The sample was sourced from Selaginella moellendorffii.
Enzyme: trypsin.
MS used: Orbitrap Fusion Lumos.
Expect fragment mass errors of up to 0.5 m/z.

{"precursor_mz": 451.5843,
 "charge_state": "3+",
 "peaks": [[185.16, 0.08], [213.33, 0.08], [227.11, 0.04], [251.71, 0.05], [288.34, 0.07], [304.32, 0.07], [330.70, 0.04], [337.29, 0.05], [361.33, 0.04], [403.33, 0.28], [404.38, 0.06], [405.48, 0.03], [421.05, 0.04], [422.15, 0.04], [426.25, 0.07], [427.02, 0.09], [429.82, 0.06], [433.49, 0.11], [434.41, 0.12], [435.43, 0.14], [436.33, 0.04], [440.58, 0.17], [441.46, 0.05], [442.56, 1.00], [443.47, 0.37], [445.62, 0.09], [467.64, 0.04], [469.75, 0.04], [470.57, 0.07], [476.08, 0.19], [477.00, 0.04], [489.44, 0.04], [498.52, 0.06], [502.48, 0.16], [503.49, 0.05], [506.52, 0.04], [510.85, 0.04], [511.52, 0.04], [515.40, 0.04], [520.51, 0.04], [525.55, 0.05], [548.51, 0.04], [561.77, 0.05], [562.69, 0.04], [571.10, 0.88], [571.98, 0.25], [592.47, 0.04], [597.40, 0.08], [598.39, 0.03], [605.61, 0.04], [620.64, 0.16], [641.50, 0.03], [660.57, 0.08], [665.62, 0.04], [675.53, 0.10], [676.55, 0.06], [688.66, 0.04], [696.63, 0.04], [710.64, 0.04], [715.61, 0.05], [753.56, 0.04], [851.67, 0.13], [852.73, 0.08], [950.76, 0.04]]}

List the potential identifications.
LVLHMAGEVVER
Reliability: near certain, 99%

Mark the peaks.
y(2) 304.32
y(3) 403.33
y(4) 502.48
y(10)++ 571.10
y(11)++ 620.64
b(2) 213.33
b(6) 665.62
b(8) 851.67
b(9) 950.76
b(9)++ 476.08
b(10)++ 525.55
a(4) 435.43
y(3) M+1 404.38
y(4) M+1 503.49
b(8) M+1 852.73

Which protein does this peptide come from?
NADH dehydrogenase [ubiquinone] iron-sulfur protein 2 (nad7, F2YI96), residues 31 to 42.

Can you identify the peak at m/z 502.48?
That peak, m/z 502.48, is y(4): the last 4 residues (VVER), charge 1+.

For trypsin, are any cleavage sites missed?
No.

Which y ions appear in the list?
y2, y3, y4, y10 and y11.